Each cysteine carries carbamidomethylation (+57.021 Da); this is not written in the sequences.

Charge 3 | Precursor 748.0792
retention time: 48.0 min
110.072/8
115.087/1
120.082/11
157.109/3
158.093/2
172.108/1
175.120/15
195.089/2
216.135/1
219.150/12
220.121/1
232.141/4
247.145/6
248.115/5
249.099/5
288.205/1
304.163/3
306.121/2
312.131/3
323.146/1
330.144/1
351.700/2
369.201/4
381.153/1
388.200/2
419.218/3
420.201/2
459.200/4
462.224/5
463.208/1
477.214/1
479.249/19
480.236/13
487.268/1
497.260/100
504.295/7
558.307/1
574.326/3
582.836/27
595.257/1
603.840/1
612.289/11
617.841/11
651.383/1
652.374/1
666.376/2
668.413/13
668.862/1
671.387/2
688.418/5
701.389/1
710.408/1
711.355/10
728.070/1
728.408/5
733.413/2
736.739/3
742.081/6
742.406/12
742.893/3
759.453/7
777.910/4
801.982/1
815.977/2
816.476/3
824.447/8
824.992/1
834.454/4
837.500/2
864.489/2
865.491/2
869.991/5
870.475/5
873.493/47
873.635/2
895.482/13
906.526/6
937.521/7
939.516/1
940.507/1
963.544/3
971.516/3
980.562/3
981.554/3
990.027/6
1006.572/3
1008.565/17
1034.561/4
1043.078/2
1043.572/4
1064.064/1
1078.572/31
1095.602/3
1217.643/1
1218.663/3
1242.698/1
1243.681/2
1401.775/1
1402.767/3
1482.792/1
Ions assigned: y1 (175.120), y2 (232.141), y3 (369.201), y4 (497.260), y5 (612.289), y6 (711.355), y7 (824.447), y8 (895.482), y9 (1008.565), y10^2+ (582.836), y12^2+ (668.862), y14^2+ (777.910), y15^2+ (834.454), b2 (247.145), b4 (504.295), b6 (688.418), b7 (759.453), b8 (906.526), b9 (963.544), b10 (1078.572), b11^2+ (617.841), b15^2+ (815.977), b16^2+ (873.493), b17^2+ (937.521), b19^2+ (1034.561), y1-H2O (157.109), y1-NH3 (158.093), y4-H2O (479.249), y4-NH3 (480.236), y5-NH3 (595.257), y10-NH3^2+ (574.326), y17-NH3^2+ (939.516), y18-NH3^2+ (990.027), b4-NH3 (487.268), b5-NH3 (558.307), b6-NH3 (671.387), b11-NH3 (1217.643), b13-NH3 (1401.775), b13-NH3^2+ (701.389), b16-H2O^2+ (864.489), a2 (219.150), precursor-H2O^3+ (742.081), internal HG (195.089), internal QHG (323.146), internal DQH (381.153), imm. H (110.072), imm. F (120.082)
Likeliest peptide: VFTRALAFGDRIALVDQHGR (0.99)
Modified residues: none | Formula: C100H160N32O27 | Calculated monoisotopic mass: 2241.2131 Da | Precursor mass error: +1.2 ppm | Share of listed intensity explained: 76% | Cleavages seen: 17 of 19 | Organism: Homo sapiens | Measured neutral mass: 2241.216 Da

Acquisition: The sample is from Homo sapiens. Frag. method: HCD.